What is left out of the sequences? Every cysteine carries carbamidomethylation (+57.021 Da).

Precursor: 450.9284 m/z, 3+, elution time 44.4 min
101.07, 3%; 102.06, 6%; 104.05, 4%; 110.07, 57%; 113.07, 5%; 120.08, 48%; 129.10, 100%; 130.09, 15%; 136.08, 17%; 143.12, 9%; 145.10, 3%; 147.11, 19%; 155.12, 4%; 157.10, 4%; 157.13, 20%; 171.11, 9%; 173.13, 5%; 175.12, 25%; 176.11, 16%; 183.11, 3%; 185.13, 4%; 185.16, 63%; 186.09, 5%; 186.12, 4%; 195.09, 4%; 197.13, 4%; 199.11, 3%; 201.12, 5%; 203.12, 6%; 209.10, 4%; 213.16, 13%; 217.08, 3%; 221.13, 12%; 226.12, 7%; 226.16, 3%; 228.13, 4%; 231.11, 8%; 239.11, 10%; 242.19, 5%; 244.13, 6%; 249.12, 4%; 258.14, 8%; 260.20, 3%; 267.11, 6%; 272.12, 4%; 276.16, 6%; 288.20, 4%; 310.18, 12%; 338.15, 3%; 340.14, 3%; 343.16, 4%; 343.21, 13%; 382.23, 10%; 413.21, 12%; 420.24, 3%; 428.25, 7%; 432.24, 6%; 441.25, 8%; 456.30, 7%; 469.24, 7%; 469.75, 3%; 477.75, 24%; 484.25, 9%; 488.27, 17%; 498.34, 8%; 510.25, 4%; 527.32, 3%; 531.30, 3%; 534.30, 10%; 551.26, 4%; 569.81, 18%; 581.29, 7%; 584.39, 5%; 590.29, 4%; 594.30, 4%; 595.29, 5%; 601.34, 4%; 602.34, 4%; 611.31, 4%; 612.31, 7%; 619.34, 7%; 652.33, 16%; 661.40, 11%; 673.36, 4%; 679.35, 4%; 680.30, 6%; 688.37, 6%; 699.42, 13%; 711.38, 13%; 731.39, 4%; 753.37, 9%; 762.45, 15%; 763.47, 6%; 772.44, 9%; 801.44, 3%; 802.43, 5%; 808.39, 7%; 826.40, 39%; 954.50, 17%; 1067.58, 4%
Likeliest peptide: LVALKDVQAHEK
Confidence: 99%
Formula: C60H103N17O18; Theoretical neutral mass: 1349.7667 Da; Intensity explained: 48%; Bonds covered: 11 of 11; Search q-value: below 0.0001; Protein: Coatomer subunit beta (DPMN_050297, A0A9D4HM55); Protein positions: 348-359; Precursor neutral mass: 1349.763 Da; Order not fixed by the main ion series: none
Ions assigned: 101.07 is immonium Q; 102.06 is immonium E; 110.07 is immonium H; 129.10 is y1-H2O; 130.09 is y1-NH3; 147.11 is y1; 185.16 is a2; 213.16 is b2; 258.14 is y2-H2O; 276.16 is y2; 338.15 is int AHE; 343.16 is int DVQ; 413.21 is y3; 428.25 is int ALKD; 469.24 is y8-NH3(2+); 477.75 is y8(2+); 484.25 is y4; 534.30 is y9(2+); 569.81 is y10(2+); 594.30 is y5-H2O; 595.29 is y5-NH3; 612.31 is y5; 619.34 is y11(2+); 711.38 is y6; 808.39 is y7-H2O; 826.40 is y7; 954.50 is y8; 1067.58 is y9

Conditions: Sample: Dreissena rostriformis bugensis. The sample: material: digestive gland. The peptides result from digestion with trypsin. Instrument for these spectra: Q Exactive HF-X.